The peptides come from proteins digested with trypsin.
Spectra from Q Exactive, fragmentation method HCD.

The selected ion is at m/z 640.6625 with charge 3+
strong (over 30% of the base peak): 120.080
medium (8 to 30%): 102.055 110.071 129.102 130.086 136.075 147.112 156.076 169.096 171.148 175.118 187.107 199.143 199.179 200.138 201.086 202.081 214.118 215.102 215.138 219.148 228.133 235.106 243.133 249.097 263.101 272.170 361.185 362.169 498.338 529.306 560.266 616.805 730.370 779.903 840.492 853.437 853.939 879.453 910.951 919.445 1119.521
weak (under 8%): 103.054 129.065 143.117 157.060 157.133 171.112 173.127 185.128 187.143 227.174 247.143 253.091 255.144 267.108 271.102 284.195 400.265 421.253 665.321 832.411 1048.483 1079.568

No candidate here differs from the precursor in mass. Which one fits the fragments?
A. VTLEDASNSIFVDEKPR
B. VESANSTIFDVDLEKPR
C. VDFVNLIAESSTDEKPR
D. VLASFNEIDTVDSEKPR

VDFVNLIAESSTDEKPR, labeled C. b and y ions matched to peaks: 5 for A, 5 for B, 16 for C and 6 for D.

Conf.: near certain
Annotation:
175.118: y1
272.170: y2
400.265: y3
529.306: y4
832.411: y7
919.445: y8
1048.483: y9
1119.521: y10
560.266: y10++
616.805: y11++
730.370: y13++
779.903: y14++
853.437: y15++
910.951: y16++
215.102: b2
362.169: b3
255.144: y2-NH3
187.107: a2
157.133: int IA-CO
185.128: int IA
199.179: int LI-CO
200.138: int NL-CO
201.086: int AE
214.118: int VN
219.148: int FV-CO
227.174: int LI
228.133: int NL
235.106: int DF-CO
247.143: int FV
263.101: int DF
361.185: int FVN
102.055: imm. E
120.080: imm. F
853.939: y15++ iso1